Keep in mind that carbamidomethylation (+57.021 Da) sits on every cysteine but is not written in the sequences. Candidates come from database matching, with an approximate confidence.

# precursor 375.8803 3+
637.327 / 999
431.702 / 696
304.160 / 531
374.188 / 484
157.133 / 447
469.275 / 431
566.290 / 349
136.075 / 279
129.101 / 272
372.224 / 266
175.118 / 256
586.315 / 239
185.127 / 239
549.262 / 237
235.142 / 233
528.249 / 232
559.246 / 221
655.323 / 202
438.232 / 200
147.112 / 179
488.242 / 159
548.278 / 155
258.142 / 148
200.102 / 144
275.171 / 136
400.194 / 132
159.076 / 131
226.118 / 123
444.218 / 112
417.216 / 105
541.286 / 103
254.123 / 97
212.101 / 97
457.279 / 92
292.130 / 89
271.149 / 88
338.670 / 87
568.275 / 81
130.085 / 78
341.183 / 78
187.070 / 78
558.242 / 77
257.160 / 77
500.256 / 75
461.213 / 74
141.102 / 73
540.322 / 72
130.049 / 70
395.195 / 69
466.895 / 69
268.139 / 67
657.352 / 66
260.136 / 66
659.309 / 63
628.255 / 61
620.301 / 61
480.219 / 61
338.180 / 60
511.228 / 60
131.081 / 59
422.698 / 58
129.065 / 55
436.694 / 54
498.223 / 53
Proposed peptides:
1. KLASGEAPPQK - high, 99%
Modified residues: none; Elemental formula: C49H84N14O16; Precursor error: +0.1 ppm; Share of listed intensity explained: 21%; Cleavages seen: 6 of 10; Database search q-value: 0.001; Protein: FH2 domain-containing protein (CELE_Y55F3AM.13, Q9N362); Residues: 137-147; Organism: Caenorhabditis elegans; Precursor neutral mass: 1124.619 Da
Peak identities:
- 147.112: y1
- 275.171: y2
- 372.224: y3
- 469.275: y4
- 235.142: y4++
- 540.322: y5
- 457.279: b5
- 586.315: b6
- 657.352: b7
- 129.101: y1-H2O
- 130.085: y1-NH3
- 257.160: y2-H2O
- 258.142: y2-NH3

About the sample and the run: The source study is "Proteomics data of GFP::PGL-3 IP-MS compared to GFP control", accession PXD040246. organism=Caenorhabditis elegans. Sample details: material: embryos; treatment: heat stress (26 °C); extract: GFP-Trap immunoprecipitation. Peptides were produced with trypsin as the protease. Instrument: Orbitrap Exploris 480 (fragmentation by HCD).